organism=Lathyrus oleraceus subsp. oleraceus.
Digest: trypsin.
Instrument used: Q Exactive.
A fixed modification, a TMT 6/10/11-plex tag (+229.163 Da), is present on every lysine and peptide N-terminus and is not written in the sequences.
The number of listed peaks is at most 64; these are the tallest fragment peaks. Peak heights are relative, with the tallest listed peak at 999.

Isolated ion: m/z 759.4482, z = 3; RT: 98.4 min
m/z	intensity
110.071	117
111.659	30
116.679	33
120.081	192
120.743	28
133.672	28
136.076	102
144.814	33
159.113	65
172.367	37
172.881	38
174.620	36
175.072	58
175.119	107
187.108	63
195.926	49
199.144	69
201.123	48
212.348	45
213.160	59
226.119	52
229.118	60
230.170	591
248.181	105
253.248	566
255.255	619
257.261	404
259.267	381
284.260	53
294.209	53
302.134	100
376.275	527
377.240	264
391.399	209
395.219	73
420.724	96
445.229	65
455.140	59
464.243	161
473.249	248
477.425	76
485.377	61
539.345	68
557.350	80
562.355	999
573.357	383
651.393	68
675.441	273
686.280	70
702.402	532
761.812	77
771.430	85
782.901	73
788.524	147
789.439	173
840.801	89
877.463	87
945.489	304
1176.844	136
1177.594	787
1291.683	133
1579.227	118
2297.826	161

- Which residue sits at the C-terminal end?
  Lysine [K].

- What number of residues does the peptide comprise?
  A total of 16 residues.

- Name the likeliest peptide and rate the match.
  1) FPVESSSVDLVVLIWK	99%

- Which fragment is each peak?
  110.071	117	?
111.659	30	?
116.679	33	?
120.081	192	F immonium
120.743	28	?
133.672	28	?
136.076	102	?
144.814	33	?
159.113	65	internal SV-CO
172.367	37	?
172.881	38	?
174.620	36	?
175.072	58	internal SS
175.119	107	?
187.108	63	internal SV
195.926	49	?
199.144	69	internal VV
201.123	48	internal VE-CO
212.348	45	?
213.160	59	internal LV
226.119	52	?
229.118	60	internal VE
230.170	591	whole tag
248.181	105	?
253.248	566	?
255.255	619	?
257.261	404	?
259.267	381	?
284.260	53	?
294.209	53	?
302.134	100	internal SVD
376.275	527	y1
377.240	264	b1
391.399	209	?
395.219	73	?
420.724	96	?
445.229	65	?
455.140	59	?
464.243	161	?
473.249	248	?
477.425	76	?
485.377	61	?
539.345	68	?
557.350	80	?
562.355	999	y2
573.357	383	b3
651.393	68	?
675.441	273	y3
686.280	70	?
702.402	532	b4
761.812	77	?
771.430	85	b5-H2O
782.901	73	?
788.524	147	y4
789.439	173	b5
840.801	89	?
877.463	87	?
945.489	304	b7-H2O
1176.844	136	?
1177.594	787	b9
1291.683	133	?
1579.227	118	?
2297.826	161	?

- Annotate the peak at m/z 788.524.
  What appears at m/z 788.524 is y4, namely the last 4 residues (LIWK), charge 1+.

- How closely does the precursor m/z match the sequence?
  The computed m/z is 759.4484; the error is therefore -0.3 ppm.

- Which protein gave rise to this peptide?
  Anamorsin homolog (KIW84_073998, A0A9D4ZWA8, Pisum sativum), residues 52 to 67.